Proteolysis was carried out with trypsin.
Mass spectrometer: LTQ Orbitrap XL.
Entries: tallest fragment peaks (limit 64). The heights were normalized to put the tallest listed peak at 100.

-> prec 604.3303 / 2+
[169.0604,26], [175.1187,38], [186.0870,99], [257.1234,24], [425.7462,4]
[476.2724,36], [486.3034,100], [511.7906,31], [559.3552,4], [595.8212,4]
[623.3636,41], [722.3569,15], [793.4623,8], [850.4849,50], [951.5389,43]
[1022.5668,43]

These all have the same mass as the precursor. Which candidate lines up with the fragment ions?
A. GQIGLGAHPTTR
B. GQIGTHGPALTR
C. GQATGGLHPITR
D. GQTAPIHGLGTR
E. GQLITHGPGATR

C - GQATGGLHPITR.

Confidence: almost certain, 99%
Labelled peaks: 169.0604 -> b2-17 | 175.1187 -> y1 | 186.0870 -> b2 | 257.1234 -> b3 | 425.7462 -> y8^2 | 476.2724 -> y9^2 | 486.3034 -> y4 | 511.7906 -> y10^2 | 595.8212 -> precursor-17^2 | 623.3636 -> y5 | 722.3569 -> b8 | 793.4623 -> y7 | 850.4849 -> y8 | 951.5389 -> y9 | 1022.5668 -> y10